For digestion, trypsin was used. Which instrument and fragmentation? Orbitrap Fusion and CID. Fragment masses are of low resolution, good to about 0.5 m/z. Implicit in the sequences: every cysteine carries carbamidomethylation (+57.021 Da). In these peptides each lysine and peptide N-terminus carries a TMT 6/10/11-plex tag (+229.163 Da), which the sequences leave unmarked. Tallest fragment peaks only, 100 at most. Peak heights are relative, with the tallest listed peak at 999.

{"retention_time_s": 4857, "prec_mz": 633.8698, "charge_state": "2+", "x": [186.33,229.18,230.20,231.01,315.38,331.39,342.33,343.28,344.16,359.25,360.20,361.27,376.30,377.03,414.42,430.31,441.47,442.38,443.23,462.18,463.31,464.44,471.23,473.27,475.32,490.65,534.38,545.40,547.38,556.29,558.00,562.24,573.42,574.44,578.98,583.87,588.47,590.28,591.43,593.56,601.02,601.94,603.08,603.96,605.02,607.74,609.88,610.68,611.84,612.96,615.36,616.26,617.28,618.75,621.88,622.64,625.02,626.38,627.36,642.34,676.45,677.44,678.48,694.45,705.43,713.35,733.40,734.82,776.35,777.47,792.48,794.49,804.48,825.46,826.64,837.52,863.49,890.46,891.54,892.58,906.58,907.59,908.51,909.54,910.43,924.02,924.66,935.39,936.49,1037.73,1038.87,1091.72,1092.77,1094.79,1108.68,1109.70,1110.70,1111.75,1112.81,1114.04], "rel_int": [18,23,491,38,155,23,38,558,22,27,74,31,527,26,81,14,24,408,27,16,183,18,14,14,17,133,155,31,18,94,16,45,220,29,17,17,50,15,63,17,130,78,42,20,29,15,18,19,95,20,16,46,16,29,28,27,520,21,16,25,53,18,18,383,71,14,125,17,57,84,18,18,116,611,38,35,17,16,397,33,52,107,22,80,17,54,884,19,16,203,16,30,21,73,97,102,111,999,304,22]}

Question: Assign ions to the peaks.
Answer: 376.30 (y1 +K), 463.31 (y2 +S), 534.38 (y3 +A), 694.45 (y4 +C), 825.46 (y5 +M), 924.66 (y6 +V), 343.28 (b1 +L), 442.38 (b2 +V), 573.42 (b3 +M), 733.40 (b4 +C), 804.48 (b5 +A), 891.54 (b6 +S), 359.25 (y1-NH3), 676.45 (y4-H2O), 906.58 (y6-H2O), 907.59 (y6-NH3), 315.38 (a1), 414.42 (a2), 545.40 (a3), 705.43 (a4), 625.02 (precursor-H2O 2+), 443.23 (b2 iso1), 464.44 (y2 iso1), 574.44 (b3 iso1), 826.64 (y5 iso1), 892.58 (b6 iso1), 908.51 (y6-NH3 iso1)

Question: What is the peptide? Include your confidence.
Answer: LVMCASK
Assignment confidence: 99%

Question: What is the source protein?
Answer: Uncharacterized protein (PAPYR_3244, A0ABQ8UN42), residues 1033 to 1039.

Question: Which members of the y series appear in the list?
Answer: y1, y2, y3, y4, y5 and y6.

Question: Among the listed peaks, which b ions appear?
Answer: b1, b2, b3, b4, b5 and b6.